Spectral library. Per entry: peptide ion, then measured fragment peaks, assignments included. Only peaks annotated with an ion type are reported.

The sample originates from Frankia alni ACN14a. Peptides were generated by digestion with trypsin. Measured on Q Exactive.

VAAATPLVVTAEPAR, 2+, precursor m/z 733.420
1295.736 5 <y_13>
1224.694 6 <y_12>
1153.658 15 <y_11>
1052.610 100 <y_10>
955.562 7 <y_9>
938.540 5 <y_9-NH3>
842.472 17 <y_8>
743.406 23 <y_7>
644.337 19 <y_6>
603.846 3 <y_12-H2O²⁺>
543.291 7 <y_5>
527.307 5 <y_10²⁺ 13C>
526.809 4 <y_10²⁺>
414.235 5 <b_5>
396.224 14 <b_5-H2O>
386.241 4 <a_5>
343.206 19 <y_3>
326.184 4 <y_3-NH3>
315.165 7 <internal-AAAT>
313.187 10 <b_4>
310.213 8 <internal-PLV>
285.192 4 <a_4>
272.160 4 <internal-VTA>
254.150 6 <internal-VTA-H2O>
244.129 7 <internal-AAT>
242.150 25 <b_3>
226.119 6 <internal-AAT-H2O>
214.119 4 <internal-AAA>
211.144 11 <internal-PL>
201.123 3 <internal-VT>
183.149 6 <internal-PL-CO>
175.119 13 <y_1>
173.092 5 <internal-AT>
171.113 26 <b_2>
143.118 10 <a_2>
143.082 5 <internal-AA>
Conf.: 0.99